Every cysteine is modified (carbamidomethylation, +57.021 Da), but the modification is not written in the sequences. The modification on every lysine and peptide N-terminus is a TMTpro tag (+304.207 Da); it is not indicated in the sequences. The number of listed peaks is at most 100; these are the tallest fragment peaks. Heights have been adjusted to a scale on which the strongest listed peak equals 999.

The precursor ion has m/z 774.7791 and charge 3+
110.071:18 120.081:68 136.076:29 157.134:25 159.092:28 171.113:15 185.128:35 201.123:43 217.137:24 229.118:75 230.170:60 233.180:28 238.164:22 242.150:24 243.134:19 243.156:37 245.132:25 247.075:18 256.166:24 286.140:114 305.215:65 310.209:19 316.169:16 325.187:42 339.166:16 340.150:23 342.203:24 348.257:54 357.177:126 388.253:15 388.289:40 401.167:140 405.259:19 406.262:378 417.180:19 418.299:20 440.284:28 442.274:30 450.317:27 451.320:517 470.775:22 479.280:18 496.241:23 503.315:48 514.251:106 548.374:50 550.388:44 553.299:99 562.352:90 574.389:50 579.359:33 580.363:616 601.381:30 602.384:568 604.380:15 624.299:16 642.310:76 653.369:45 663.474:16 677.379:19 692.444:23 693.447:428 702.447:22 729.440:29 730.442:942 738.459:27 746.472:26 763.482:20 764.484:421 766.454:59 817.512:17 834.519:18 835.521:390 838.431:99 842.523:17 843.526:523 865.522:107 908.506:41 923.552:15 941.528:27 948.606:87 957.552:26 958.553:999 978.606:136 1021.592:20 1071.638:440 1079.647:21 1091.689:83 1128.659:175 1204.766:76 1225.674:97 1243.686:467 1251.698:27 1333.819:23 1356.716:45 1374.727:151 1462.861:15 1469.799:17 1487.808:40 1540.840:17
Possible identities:
1. TPVQLDLGDMLAALEK (high)
PTMs: only the fixed ones | Chemical formula: C91[13C]14H178N20[15N]4O31S | Calculated monoisotopic mass: 2321.3162 Da | Error: -0.3 ppm | Intensity explained: 82% | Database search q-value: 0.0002
Marked peaks:
958.553 b6
730.442 b4
580.363 y2
602.384 b3
843.526 b5
451.320 y1
1243.686 b9
1071.638 b7
693.447 y3
764.484 y4
835.521 y5
406.262 b1
1128.659 b8
1374.727 b10
401.167 int(DLGD)
357.177 int(QLD)
286.140 int(DLG)
553.299 int(PVQLD)
1225.674 b9-H2O
562.352 y2-H2O
948.606 y6
229.118 int(LD)
305.215 tag ion
574.389 a3
503.315 b2
1356.716 b10-H2O
201.123 int(LD-CO)
325.187 int(PVQ)
1487.808 b11
185.128 int(LA)
1251.698 y9
941.528 b6-NH3
746.472 y4-H2O
157.134 int(LA-CO)
245.132 int(ML)
256.166 int(LAA)
242.150 int(QL)
342.203 int(LDL)
217.137 int(ML-CO)
702.447 a4
1079.647 y7
417.180 int(LGDM)
243.134 int(LE)
247.075 int(DM)
1469.799 b11-H2O
1540.840 b12-H2O
817.512 y5-H2O
316.169 int(MLA)
171.113 int(LG)

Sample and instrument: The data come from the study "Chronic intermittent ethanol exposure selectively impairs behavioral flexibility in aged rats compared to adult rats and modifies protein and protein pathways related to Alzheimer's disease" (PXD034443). This one is from Rattus norvegicus. Protease used: trypsin. Spectra were acquired on Q Exactive HF.